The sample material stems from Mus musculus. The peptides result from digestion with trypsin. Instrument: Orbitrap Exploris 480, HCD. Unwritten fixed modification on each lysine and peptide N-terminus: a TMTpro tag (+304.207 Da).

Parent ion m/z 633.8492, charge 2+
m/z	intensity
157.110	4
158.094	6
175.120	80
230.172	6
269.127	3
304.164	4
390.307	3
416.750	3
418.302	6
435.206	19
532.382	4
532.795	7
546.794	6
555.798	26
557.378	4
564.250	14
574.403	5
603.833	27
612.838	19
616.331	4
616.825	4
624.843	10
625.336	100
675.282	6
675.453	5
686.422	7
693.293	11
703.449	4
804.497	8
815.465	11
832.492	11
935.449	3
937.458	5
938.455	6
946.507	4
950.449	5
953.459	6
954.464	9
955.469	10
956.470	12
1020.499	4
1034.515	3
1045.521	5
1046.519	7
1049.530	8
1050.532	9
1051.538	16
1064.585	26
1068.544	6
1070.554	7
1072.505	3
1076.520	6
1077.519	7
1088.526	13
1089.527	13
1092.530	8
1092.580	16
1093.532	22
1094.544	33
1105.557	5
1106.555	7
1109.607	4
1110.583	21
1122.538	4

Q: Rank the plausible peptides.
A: LREEMER (high, 99%)

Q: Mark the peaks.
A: 625.34 -> prec-NH3++ | 175.12 -> y1 | 1064.59 -> a6 | 435.21 -> y3 | 1092.58 -> b6 | 564.25 -> y4 | 693.29 -> y5 | 815.47 -> b4-NH3 | 832.49 -> b4 | 624.84 -> prec-H2O++ | 804.50 -> a4 | 686.42 -> b3-NH3 | 675.28 -> y5-H2O | 158.09 -> y1-NH3 | 418.30 -> b1 | 546.79 -> b6++ | 675.45 -> a3 | 574.40 -> b2 | 157.11 -> y1-H2O | 703.45 -> b3 | 304.16 -> y2 | 946.51 -> b5-NH3 | 557.38 -> b2-NH3 | 416.75 -> b4++ | 390.31 -> a1

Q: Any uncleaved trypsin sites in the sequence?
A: missed=1; after R2.

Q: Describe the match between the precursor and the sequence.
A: By calculation the m/z is 633.8434, which means an error of +9.1 ppm.

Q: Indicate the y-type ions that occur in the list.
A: y1, y2, y3, y4 and y5.

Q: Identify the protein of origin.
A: Dynamin-1 (Dnm1, P39053), residues 452 to 458; the same sequence is also encoded elsewhere (other genes: 1).